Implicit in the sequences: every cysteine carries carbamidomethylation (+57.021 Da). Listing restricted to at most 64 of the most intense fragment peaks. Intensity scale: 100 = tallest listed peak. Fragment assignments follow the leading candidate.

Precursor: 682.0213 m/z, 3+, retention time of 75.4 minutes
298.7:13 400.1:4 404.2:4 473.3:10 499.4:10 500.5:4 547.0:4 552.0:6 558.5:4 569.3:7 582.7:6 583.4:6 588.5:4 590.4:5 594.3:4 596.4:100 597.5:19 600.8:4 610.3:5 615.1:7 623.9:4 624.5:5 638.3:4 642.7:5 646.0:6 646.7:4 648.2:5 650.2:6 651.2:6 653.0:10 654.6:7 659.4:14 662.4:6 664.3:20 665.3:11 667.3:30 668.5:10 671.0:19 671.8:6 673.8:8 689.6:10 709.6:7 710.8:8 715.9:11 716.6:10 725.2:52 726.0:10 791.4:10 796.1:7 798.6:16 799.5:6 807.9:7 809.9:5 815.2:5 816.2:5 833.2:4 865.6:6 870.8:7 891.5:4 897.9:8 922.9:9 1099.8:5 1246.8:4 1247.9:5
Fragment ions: 596.4: y5 | 725.2: b12++ | 667.3: y6 | 597.5: y5 isotope | 798.6: y7 | 298.7: y5++ | 715.9: b12-H2O++ | 473.3: y8++ | 668.5: y6 isotope | 689.6: b11++ or b6 | 726.0: y12-H2O++ | 499.4: y4 | 791.4: y13++ | 922.9: y15++ | 799.5: y7 isotope | 1099.8: b9 | 1246.8: b10 | 623.9: b10++ | 500.5: y4 isotope
Top hit: SIDFLLHSWFMAPPQVR 0.99
Formula: C97H142N24O23S
Theoretical neutral mass: 2043.0400 Da
Error: +1.0 ppm
Share of listed intensity explained: 53%
Bond coverage: 7 of 16
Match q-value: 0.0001
From protein: Uncharacterized protein (Tb07.33N13.330, Q582L8)
Residues: 772-788
Taxon: Trypanosoma brucei
Observed mass: 2043.042 Da
Order taken from the database: S1-I2, D3-F4, L5-W9, P14-R17

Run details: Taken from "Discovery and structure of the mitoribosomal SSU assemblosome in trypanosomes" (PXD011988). The sample is from Trypanosoma brucei brucei TREU927. Recorded for this sample: strain: TREU927; material: affinity-purified mitoribosomal small subunit assembly intermediate. Digestion was done with trypsin. The experiment used LTQ Orbitrap Elite as its mass spectrometer. Low-resolution MS/MS; allow 0.5 m/z on fragment masses.